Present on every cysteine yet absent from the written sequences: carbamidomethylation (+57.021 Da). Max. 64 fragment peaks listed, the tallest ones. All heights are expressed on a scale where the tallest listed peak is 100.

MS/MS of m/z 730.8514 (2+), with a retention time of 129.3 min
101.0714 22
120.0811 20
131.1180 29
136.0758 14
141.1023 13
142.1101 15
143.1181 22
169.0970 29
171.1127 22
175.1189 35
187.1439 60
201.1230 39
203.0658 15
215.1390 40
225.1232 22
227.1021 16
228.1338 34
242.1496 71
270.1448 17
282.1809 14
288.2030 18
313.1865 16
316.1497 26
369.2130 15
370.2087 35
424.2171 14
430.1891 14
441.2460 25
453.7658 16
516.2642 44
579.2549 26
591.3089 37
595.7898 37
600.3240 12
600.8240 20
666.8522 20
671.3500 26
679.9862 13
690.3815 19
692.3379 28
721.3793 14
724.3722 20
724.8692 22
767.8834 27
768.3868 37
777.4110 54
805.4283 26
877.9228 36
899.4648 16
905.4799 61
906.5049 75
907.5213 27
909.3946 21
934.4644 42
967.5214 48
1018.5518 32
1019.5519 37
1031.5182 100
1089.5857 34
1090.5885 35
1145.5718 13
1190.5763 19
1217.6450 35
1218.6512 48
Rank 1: SDLNPELLEQM[Oxidation]R, probability 90%
Chemical formula: C60H101N17O23S; Calculated monoisotopic mass: 1459.6977 Da; Precursor error: -6.5 ppm; Explained intensity: 23%; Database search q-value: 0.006
Ions assigned: y1 +R 175.12, y4 +EQM[Oxidation] 579.25, y5 +L 692.34, y6 +L 805.43, y7 +E 934.46, y8 +P 1031.52, y8²⁺ 516.26, b2 +SD 203.07, b3 +L 316.15, b4 +N 430.19, y8-CH4SO 967.52, immonium Q 101.07

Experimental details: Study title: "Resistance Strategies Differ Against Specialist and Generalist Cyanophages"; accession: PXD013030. Sample details: organism: Synechococcus; treatment: cyanophage infection. The peptides come from proteins digested with trypsin. The spectra come from Q Exactive, and fragmentation was by HCD.